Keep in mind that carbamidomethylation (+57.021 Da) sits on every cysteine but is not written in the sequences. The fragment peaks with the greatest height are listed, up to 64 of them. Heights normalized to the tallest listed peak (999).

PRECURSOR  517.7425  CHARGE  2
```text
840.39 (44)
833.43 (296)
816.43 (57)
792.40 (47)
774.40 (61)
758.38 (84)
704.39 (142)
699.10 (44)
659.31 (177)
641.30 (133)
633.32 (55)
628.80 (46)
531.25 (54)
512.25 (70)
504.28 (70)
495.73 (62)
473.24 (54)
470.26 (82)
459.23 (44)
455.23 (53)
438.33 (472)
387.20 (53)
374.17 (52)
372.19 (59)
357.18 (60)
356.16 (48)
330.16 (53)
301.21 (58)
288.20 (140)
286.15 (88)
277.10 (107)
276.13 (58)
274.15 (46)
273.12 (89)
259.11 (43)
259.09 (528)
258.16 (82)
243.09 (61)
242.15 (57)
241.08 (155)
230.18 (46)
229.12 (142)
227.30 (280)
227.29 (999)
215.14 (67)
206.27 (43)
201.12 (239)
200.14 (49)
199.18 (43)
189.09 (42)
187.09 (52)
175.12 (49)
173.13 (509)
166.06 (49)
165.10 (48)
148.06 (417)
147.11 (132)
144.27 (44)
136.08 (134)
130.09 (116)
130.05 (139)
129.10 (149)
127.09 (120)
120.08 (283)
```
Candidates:
- VWTSGQVEE - 99%
Modifications: none | Theoretical neutral mass: 1033.4716 Da | Precursor mass error: -1.2 ppm | Share of listed intensity explained: 25% | Protein: Aquaporin-1 (AQP1, P29972) | Protein's organism: Homo sapiens | Peptide ends: one end was not made by the enzyme
Matched peaks:
130.05,y1-18
148.06,y1
258.16,a2
259.09,y2-18
273.12,int SGQ
277.10,y2
286.15,b2
372.19,int SGQV
374.17,int TSGQ
387.20,b3
531.25,b5
641.30,b6-18
659.31,b6
758.38,b7

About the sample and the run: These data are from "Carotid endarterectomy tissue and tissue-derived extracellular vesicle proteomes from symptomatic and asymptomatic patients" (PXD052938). The sample was prepared from Homo sapiens. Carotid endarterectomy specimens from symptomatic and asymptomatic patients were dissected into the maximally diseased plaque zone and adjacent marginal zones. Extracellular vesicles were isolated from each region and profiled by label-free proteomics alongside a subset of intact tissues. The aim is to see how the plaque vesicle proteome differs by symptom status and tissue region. For digestion, trypsin was used. Acquisition: HCD on Orbitrap Exploris 480.